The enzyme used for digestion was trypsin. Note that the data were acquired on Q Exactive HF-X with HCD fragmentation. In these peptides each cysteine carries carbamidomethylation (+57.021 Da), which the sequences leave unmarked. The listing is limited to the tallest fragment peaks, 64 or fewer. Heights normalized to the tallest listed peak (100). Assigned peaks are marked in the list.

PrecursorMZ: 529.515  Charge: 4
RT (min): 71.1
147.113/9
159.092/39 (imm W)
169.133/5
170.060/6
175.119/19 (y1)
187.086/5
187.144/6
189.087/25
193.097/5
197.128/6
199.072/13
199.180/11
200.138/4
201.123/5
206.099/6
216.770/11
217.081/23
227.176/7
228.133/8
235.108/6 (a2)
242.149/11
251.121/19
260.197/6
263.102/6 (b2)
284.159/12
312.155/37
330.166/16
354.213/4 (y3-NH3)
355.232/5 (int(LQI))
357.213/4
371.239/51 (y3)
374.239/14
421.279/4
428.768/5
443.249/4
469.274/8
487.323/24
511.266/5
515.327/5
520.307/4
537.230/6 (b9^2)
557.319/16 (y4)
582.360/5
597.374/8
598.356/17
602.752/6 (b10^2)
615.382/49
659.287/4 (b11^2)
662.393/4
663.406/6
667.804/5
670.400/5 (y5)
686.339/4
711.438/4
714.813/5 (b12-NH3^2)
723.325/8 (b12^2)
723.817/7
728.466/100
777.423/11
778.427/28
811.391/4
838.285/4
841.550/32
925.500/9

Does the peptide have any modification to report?
Negative.

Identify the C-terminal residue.
Arginine, R.

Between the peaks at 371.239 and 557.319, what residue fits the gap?
That is a gap of 186.080, so it matches tryptophan (W) (residue mass 186.079).

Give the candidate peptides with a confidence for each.
FDGEEKEHTMLQIWPVR, 99%

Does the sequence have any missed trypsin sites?
1 (after K6).

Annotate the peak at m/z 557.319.
m/z 557.319 represents y4, namely the last 4 residues (WPVR), charge 1+.

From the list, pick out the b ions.
b2, b9, b10, b11 and b12.

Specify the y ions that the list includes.
y1, y3, y4 and y5.